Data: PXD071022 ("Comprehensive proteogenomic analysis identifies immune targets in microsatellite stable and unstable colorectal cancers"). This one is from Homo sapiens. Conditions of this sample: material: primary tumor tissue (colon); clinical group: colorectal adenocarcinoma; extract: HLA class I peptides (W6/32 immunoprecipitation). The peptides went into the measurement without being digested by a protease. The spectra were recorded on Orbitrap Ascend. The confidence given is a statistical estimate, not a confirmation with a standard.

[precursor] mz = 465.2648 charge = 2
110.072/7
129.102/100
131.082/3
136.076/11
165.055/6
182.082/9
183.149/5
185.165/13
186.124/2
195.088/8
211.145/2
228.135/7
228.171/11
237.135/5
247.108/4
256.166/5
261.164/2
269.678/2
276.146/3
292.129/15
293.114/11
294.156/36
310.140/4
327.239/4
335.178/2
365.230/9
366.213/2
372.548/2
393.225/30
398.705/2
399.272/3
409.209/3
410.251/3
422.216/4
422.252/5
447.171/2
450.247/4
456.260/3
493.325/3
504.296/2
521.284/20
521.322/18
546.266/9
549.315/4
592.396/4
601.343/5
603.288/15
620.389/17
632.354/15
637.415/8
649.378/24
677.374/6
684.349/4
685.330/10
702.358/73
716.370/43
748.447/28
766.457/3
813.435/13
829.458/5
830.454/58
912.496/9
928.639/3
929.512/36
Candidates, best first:
  VKVGHVQY (0.99)
Modified residues: none
Molecular formula: C43H68N12O11
Calculated monoisotopic mass: 928.5131 Da
Error: +2.1 ppm
Matched intensity: 50%
Cleavages seen: 7 of 7
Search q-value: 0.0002
Source protein: NAD-capped RNA hydrolase NUDT12 (NUDT12, Q9BQG2)
Residues whose order the peaks leave open: none
Fragment assignments:
* 182.082 = y1
* 310.140 = y2
* 409.209 = y3
* 546.266 = y4
* 603.288 = y5
* 702.358 = y6
* 830.454 = y7
* 228.171 = b2
* 327.239 = b3
* 521.322 = b5
* 261.164 = b5++
* 620.389 = b6
* 748.447 = b7
* 292.129 = y2-H2O
* 293.114 = y2-NH3
* 685.330 = y6-NH3
* 211.145 = b2-NH3
* 504.296 = b5-NH3
* 366.213 = b7-NH3++
* 493.325 = a5
* 592.396 = a6
* 456.260 = parent-H2O++
* 294.156 = VGH internal
* 393.225 = VGHV internal
* 422.216 = GHVQ internal
* 422.252 = KVGH internal
* 110.072 = immonium H
* 136.076 = immonium Y